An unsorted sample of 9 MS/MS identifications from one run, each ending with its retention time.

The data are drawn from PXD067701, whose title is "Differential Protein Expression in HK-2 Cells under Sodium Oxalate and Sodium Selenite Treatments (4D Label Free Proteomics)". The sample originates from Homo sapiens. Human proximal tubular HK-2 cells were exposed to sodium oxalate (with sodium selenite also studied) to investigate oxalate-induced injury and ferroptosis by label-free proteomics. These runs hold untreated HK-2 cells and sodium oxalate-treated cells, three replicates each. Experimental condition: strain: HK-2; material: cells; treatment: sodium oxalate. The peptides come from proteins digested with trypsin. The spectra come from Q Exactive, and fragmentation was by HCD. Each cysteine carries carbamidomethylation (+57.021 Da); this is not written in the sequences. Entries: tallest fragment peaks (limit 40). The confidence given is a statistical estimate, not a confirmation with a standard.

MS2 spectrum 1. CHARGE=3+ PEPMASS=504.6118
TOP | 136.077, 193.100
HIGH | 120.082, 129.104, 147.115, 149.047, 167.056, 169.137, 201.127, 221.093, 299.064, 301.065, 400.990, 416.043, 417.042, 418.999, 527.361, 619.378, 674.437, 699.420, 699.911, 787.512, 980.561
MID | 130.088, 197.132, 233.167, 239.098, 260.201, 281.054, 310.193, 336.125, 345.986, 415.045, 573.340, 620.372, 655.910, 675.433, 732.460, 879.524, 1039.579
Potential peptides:
#1 YGDPVTFLPHLPR (99%)
Identified fragments:
m/z 120.08: immonium F
m/z 136.08: immonium Y
m/z 193.10: a2+
m/z 221.09: b2+
m/z 310.19: y5++
m/z 336.13: b3+
m/z 619.38: y5+
m/z 732.46: y6+
m/z 879.52: y7+
m/z 980.56: y8+
Eluted at 80.3 min

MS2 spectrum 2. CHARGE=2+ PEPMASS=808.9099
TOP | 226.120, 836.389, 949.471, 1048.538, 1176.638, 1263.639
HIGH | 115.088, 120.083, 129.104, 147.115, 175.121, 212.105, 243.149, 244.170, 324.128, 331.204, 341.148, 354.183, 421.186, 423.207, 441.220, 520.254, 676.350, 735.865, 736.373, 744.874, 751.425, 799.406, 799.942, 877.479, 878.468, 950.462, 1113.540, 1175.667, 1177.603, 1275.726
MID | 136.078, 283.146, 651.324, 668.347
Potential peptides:
#1 AGPQSQVLCGVVMDR (99%)
Identified fragments:
m/z 175.12: y1+
m/z 226.12: b3+
m/z 283.15: int(GPQ)
m/z 354.18: b4+
m/z 421.19: y3+
m/z 423.21: b5-H2O+
m/z 441.22: b5+
m/z 520.25: y4+
m/z 651.32: b7-NH3+
m/z 668.35: b7+
m/z 676.35: y6+
m/z 735.87: y13-H2O++
m/z 736.37: y13-NH3++
m/z 744.87: y13++
m/z 836.39: y7+
m/z 949.47: y8+
m/z 1048.54: y9+
m/z 1263.64: y11+
Eluted at 46.2 min

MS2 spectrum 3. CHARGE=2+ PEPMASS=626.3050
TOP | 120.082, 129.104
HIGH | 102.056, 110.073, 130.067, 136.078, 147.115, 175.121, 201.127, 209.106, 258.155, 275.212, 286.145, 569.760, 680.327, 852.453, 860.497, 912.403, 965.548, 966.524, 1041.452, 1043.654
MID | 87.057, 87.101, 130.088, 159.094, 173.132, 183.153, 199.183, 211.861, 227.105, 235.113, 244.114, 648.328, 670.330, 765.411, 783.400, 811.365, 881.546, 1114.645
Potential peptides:
#1 LPETMGDFWR (99%)
Identified fragments:
m/z 102.06: immonium E
m/z 120.08: immonium F
m/z 159.09: immonium W
m/z 175.12: y1+
m/z 183.15: a2+
m/z 569.76: y9++
m/z 680.33: y5+
m/z 811.37: y6+
m/z 912.40: y7+
m/z 1041.45: y8+
Eluted at 71.6 min

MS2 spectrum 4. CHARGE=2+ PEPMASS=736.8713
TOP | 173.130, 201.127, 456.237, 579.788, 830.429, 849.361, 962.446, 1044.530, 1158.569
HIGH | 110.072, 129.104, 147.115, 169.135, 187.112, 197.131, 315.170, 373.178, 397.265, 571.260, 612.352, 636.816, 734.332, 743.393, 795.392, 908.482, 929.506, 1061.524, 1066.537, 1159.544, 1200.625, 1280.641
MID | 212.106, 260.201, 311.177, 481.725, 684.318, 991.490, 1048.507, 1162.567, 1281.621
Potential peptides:
#1 SLNPVLDYDHGSR (99%)
Identified fragments:
m/z 110.07: immonium H
m/z 169.14: int(PV-CO)
m/z 173.13: a2+
m/z 197.13: int(PV)
m/z 201.13: b2+
m/z 212.11: int(NP)
m/z 311.18: int(NPV)
m/z 315.17: b3+
m/z 456.24: y4+
m/z 481.73: y8++
m/z 579.79: y10++
m/z 636.82: y11++
m/z 734.33: y6+
m/z 849.36: y7+
m/z 962.45: y8+
m/z 1061.52: y9+
m/z 1158.57: y10+
Eluted at 26.6 min

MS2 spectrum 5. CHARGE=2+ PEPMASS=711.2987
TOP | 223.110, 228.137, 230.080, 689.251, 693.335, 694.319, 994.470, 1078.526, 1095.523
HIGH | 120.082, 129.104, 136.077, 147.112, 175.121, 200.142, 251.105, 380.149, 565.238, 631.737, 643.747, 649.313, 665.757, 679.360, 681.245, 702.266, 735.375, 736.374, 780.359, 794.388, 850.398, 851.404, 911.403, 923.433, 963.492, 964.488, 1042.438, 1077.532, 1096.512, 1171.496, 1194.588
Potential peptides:
#1 SYEMMMQCVSR (99%)
Identified fragments:
m/z 136.08: immonium Y
m/z 175.12: y1+
m/z 223.11: a2+
m/z 251.11: b2+
m/z 380.15: b3+
m/z 649.31: y5+
m/z 780.36: y6+
m/z 911.40: y7+
m/z 1042.44: y8+
m/z 1171.50: y9+
Eluted at 32.6 min

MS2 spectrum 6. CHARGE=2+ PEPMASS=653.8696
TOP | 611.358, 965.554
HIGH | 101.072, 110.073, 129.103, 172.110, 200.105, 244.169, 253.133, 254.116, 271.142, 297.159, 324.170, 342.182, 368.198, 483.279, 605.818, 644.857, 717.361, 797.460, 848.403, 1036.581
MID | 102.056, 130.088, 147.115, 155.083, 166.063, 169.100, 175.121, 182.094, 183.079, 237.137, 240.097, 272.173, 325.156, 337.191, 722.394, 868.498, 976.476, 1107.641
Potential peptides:
#1 QAAAPASVPAQAPK (99%)
Identified fragments:
m/z 101.07: a1+
m/z 129.10: y1-H2O+
m/z 130.09: y1-NH3+
m/z 147.12: y1+
m/z 169.10: int(AP)
m/z 172.11: a2+
m/z 182.09: b2-H2O+
m/z 183.08: b2-NH3+
m/z 200.11: b2+
m/z 244.17: y2+
m/z 253.13: b3-H2O+
m/z 254.12: b3-NH3+
m/z 271.14: b3+
m/z 297.16: int(PAQ)
m/z 324.17: b4-H2O+
m/z 325.16: b4-NH3+
m/z 342.18: b4+
m/z 368.20: int(PAQA)
m/z 483.28: y10++
m/z 611.36: y6+
m/z 644.86: precursor-H2O++
m/z 797.46: y8+
m/z 868.50: y9+
m/z 965.55: y10+
m/z 1036.58: y11+
m/z 1107.64: y12+
Eluted at 18.7 min

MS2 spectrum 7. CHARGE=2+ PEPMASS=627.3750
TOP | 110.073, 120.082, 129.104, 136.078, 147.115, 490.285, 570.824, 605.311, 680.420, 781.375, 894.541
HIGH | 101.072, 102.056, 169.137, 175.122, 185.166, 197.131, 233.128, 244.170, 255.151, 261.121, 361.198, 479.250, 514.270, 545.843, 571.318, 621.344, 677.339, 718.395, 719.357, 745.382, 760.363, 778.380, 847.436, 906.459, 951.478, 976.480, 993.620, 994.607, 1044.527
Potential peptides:
#1 YPVTIPLHVSK (99%)
Identified fragments:
m/z 110.07: immonium H
m/z 129.10: y1-H2O+
m/z 136.08: immonium Y
m/z 147.12: y1+
m/z 233.13: a2+
m/z 261.12: b2+
m/z 545.84: y10++
m/z 680.42: y6+
m/z 894.54: y8+
m/z 993.62: y9+
Eluted at 44.8 min

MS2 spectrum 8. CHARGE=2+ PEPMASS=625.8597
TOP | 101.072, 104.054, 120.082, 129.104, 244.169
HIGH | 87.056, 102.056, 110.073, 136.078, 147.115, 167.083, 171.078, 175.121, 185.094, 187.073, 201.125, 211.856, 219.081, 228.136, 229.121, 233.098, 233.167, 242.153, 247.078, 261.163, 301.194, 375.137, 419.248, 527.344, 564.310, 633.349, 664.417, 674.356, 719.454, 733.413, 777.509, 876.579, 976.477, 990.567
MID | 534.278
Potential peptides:
#1 DMQVLHLLGPK (99%)
Identified fragments:
m/z 101.07: immonium Q
m/z 104.05: immonium M
m/z 110.07: immonium H
m/z 129.10: y1-H2O+
m/z 147.12: y1+
m/z 219.08: a2+
m/z 244.17: y2+
m/z 247.08: b2+
m/z 301.19: y3+
m/z 375.14: b3+
m/z 664.42: y6+
m/z 777.51: y7+
m/z 876.58: y8+
Eluted at 74.3 min

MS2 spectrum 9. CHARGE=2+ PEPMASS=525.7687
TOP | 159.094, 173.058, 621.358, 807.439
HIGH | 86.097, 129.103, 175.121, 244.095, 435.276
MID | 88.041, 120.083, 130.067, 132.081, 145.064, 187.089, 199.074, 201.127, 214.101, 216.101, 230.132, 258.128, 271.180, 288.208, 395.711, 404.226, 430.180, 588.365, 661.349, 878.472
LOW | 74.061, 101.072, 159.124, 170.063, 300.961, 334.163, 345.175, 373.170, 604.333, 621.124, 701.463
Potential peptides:
#1 DGAWWFLR (99%)
Identified fragments:
m/z 86.10: immonium L/I
m/z 88.04: a1+
m/z 120.08: immonium F
m/z 145.06: a2+
m/z 159.09: immonium W
m/z 173.06: b2+
m/z 175.12: y1+
m/z 216.10: a3+
m/z 230.13: int(AW-CO)
m/z 244.10: b3+
m/z 258.13: int(AW)
m/z 271.18: y2-NH3+
m/z 288.21: y2+
m/z 345.18: int(WW-CO)
m/z 373.17: int(WW)
m/z 395.71: y5-NH3++
m/z 404.23: y5++
m/z 430.18: b4+
m/z 435.28: y3+
m/z 604.33: y4-NH3+
m/z 621.36: y4+
m/z 807.44: y5+
m/z 878.47: y6+
Eluted at 115.0 min